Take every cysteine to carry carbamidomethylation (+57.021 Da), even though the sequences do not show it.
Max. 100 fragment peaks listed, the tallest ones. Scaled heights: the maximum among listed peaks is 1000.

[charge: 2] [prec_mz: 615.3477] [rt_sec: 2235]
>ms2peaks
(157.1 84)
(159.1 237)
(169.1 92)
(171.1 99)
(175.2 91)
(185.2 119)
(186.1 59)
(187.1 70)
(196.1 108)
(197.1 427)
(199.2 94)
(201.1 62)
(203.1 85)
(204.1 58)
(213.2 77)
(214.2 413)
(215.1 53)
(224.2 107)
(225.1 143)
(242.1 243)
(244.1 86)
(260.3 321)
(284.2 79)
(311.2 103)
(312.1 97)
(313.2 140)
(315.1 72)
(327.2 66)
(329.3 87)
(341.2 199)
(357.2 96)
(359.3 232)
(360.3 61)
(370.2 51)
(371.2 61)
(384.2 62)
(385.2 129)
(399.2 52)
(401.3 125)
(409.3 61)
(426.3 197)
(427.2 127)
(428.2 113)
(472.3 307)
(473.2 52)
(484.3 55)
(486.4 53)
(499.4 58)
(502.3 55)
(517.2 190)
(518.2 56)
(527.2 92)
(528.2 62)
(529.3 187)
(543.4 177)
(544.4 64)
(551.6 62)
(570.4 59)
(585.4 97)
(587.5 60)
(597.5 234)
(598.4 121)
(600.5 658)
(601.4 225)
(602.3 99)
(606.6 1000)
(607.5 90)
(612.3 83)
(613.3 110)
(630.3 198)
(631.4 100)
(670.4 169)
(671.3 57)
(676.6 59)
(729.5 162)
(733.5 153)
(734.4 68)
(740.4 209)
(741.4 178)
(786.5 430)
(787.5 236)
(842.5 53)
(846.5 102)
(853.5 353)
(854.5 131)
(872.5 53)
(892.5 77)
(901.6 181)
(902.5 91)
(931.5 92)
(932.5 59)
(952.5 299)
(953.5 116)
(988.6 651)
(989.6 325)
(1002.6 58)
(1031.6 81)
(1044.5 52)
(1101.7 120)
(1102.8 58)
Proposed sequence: QLSDWGAIVIK
Match probability: 0.99
Calculated mass: 1228.6816 Da; Mass error: -0.6 ppm; Backbone bonds with an ion: 9 of 10; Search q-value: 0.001; Residues the ladder does not order: I10-K11
Annotated peaks: p-H2O++ = 606.6; y6 = 600.5; y9 = 988.6; y7 = 786.5; a2 = 214.2; b8-H2O = 853.5; y9 isotope = 989.6; y2 = 260.3; y4 = 472.3; b9-H2O = 952.5; b2 = 242.1; immonium W = 159.1; y7 isotope = 787.5; y3 = 359.3; y6 isotope = 601.4; b7-H2O = 740.4; y3-H2O = 341.2; b5 = 630.3; b4-H2O = 426.3; y8 = 901.6; y5 = 543.4; b6-NH3 = 670.4; b2-NH3 = 225.1; b8-H2O isotope = 854.5; y10 = 1101.7; b5-NH3 = 613.3; b2-H2O = 224.2; b3-H2O = 311.2; b5 isotope = 631.4; y8 isotope = 902.5; b3 = 329.3; b5-H2O = 612.3; y5 isotope = 544.4; y3 isotope = 360.3; y10 isotope = 1102.8; b6-NH3 isotope = 671.3; y4 isotope = 473.2

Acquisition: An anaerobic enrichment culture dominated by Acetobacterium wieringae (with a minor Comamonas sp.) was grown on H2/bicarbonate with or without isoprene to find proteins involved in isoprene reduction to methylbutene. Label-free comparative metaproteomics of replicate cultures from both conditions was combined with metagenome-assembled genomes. Protease used: trypsin. Fragmentation was carried out by HCD, with Orbitrap Fusion Lumos as the instrument. Fragment tolerance: 0.5 m/z.